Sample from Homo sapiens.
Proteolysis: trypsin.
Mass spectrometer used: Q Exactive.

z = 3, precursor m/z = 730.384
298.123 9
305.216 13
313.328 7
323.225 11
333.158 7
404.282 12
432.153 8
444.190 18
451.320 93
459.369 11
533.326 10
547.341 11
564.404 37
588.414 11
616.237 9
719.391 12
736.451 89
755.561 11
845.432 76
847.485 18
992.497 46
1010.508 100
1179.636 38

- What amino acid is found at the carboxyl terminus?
  Lysine, i.e. K.

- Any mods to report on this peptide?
  Yes, modified as follows: a TMTpro tag on the N-terminus and a TMTpro tag on K15.

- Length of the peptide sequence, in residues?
  Residues: 15.

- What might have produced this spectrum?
  #1 [+304.2071]-VEADGSFPSMQGDLK[+304.2071]	99%

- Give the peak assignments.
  [(305.22, "whole tag"), (404.28, "b1"), (432.15, "internal MQGD"), (444.19, "internal PSMQ"), (451.32, "y1"), (533.33, "b2"), (564.40, "y2"), (616.24, "internal PSMQGD"), (719.39, "b4"), (736.45, "y4"), (845.43, "b6-18"), (847.49, "y5-17"), (992.50, "b7-18"), (1010.51, "b7"), (1179.64, "y8")]

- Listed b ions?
  b1, b2, b4 and b7.

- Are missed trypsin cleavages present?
  No missed cleavages.

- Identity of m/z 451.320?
  mz=451.320; ion=y1; description=the last residue (K), charge 1+